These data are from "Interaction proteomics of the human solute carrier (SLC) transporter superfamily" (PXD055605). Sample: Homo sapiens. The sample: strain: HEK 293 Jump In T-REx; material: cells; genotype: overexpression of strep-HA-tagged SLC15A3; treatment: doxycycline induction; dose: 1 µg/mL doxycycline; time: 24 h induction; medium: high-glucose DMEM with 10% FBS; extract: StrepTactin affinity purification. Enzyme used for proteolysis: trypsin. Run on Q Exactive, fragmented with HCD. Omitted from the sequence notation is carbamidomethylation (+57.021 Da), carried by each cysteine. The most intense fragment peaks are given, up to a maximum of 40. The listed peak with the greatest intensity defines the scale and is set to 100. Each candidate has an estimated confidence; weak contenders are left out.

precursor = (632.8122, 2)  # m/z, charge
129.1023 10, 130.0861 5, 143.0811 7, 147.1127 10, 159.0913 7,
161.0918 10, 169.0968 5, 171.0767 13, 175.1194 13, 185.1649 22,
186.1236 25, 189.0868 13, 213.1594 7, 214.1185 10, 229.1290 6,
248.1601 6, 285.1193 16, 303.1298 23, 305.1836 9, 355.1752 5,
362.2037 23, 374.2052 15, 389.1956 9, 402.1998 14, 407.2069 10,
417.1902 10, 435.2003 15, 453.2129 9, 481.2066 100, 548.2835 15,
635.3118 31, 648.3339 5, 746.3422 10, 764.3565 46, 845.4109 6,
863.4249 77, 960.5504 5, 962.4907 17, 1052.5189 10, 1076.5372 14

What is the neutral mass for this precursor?
With 1.00728 as the proton mass, (m/z − 1.00728) × 2 = 1263.610 Da.

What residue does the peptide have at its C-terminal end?
Lysine [K].

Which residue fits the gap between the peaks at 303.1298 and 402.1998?
The gap comes to 99.0700. The residue that fits is valine (V), residue mass 99.0684.

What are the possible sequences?
STNVVESWGGTK (prob. 99%)

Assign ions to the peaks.
y8 at 863.42; y7 at 764.36; y6 at 635.31; int(NV-CO) at 186.12; b3 at 303.13; y4 at 362.20; y9 at 962.49; b3-H2O at 285.12; a4 at 374.21; y5 at 548.28; b4 at 402.20; y10 at 1076.54; b2 at 189.09; b2-H2O at 171.08; y1-H2O at 129.10; y7-H2O at 746.34; y1 at 147.11; int(NV) at 214.12; a2 at 161.09; y3 at 305.18; imm(W) at 159.09; y2 at 248.16; y8-H2O at 845.41; y1-NH3 at 130.09

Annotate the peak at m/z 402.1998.
The identity of the m/z 402.1998 peak is b4: the first 4 residues (STNV), charge 1+.

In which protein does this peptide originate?
Endosome/lysosome-associated apoptosis and autophagy regulator family member 2 (ELAPOR2, A8MWY0), residues 537 to 548.

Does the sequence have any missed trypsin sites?
None present.

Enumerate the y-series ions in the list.
y1, y2, y3, y4, y5, y6, y7, y8, y9 and y10.